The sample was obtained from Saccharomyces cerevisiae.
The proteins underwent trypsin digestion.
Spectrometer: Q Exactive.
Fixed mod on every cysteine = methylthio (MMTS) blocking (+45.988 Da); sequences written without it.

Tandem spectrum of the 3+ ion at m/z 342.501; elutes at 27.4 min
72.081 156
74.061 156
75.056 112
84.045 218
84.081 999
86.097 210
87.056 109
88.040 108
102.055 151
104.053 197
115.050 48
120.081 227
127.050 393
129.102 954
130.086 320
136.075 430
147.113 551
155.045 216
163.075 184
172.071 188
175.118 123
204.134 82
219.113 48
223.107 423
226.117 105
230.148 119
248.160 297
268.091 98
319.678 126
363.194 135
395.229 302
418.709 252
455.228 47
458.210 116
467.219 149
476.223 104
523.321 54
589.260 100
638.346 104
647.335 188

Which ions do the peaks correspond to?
{"y1": 147.11, "y1^2": 74.06, "y2": 248.16, "y3": 395.23, "y4": 523.32, "y5": 638.35, "y5^2": 319.68, "y6^2": 363.19, "b2": 172.07, "y1-H2O": 129.10, "y1-NH3": 130.09, "y2-H2O": 230.15, "y7-H2O^2": 418.71, "y8-NH3^2": 476.22, "b2-NH3": 155.05, "imm. E-H2O": 84.05, "imm. K-NH3": 84.08, "imm. N": 87.06, "imm. D": 88.04, "imm. E": 102.06, "imm. F": 120.08}

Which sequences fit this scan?
GNESDKFTK
How sure: 99%